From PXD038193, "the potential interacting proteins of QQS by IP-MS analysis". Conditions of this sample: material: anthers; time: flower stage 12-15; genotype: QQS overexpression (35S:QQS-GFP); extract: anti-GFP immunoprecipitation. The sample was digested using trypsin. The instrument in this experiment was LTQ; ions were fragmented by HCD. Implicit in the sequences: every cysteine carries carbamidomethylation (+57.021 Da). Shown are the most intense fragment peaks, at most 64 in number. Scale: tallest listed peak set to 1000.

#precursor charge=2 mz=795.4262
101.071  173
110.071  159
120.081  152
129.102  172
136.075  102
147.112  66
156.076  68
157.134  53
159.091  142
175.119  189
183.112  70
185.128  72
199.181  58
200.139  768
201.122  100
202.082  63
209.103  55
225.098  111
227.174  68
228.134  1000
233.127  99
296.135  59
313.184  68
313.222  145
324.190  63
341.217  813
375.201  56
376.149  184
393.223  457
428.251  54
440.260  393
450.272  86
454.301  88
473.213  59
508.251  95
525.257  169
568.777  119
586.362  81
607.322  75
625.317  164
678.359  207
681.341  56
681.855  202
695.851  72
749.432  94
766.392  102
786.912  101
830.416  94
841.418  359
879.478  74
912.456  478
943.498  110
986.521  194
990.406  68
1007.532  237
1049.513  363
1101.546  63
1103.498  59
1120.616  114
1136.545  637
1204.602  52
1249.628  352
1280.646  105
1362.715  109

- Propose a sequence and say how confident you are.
  NLLLSHAYAVDAFR
Est. probability: 99%

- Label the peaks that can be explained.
  immonium H 110.071
immonium F 120.081
immonium Y 136.075
y1 175.119
int. LS-18 183.112
int. LL-28 199.181
a2 200.139
int. LS 201.122
int. HA 209.103
int. SH 225.098
int. LL 227.174
b2 228.134
int. SHA 296.135
a3 313.222
b3-17 324.190
b3 341.217
y3 393.223
b4 454.301
y4 508.251
y9^2 525.257
y10^2 568.777
y5 607.322
y11^2 625.317
y6 678.359
y12^2 681.855
b7 749.432
precursor-17^2 786.912
y7 841.418
y8 912.456
y9 1049.513
y10 1136.545
y11 1249.628
y12 1362.715

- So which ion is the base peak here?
  At m/z 228.134 the ion is b2, which denotes the first 2 residues (NL), charge 1+.

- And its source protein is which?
  Beta-D-glucopyranosyl abscisate beta-glucosidase (BGLU18, Q9SE50), residues 252 to 265 (other genes whose proteins hold it: 2).